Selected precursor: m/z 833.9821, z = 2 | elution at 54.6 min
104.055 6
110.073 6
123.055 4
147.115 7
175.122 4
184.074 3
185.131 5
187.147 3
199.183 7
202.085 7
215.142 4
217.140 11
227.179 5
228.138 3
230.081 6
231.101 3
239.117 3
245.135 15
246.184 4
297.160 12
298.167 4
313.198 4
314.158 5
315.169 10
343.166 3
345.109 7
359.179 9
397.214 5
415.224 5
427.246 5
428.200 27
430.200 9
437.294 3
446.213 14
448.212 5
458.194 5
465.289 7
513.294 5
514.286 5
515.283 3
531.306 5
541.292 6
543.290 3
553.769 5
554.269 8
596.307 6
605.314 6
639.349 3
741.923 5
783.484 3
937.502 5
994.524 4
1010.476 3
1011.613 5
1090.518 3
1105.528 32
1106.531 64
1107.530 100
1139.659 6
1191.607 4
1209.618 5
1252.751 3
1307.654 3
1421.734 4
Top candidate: IATELQDLSHSLLVK (probable, 90%)
Monoisotopic mass: 1665.9301 Da
Error: +11.7 ppm
Share of listed intensity explained: 10%
Cleavages seen: 6 of 14
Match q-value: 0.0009
From protein: UDP-N-acetylenolpyruvoylglucosamine reductase (murB, A0A2X0PYL0)
Protein positions: 5-19
Organism: Brochothrix thermosphacta
Measured neutral mass: 1665.950 Da
Residues whose order the peaks leave open: I1-A2, T3-E4, Q6-L8, S9-L13
Peak assignments: 147.115: y1; 246.184: y2; 783.484: y7; 1139.659: y10; 1252.751: y11; 741.923: y13 2+; 185.131: b2; 415.224: b4; 397.214: b4-H2O; 639.349: b6-NH3; 110.073: H immonium

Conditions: Sample conditions: material: bacterial cells; medium: meat simulation medium; time: exponential growth phase. Enzyme used for proteolysis: trypsin. Acquired on Q Exactive HF-X with HCD.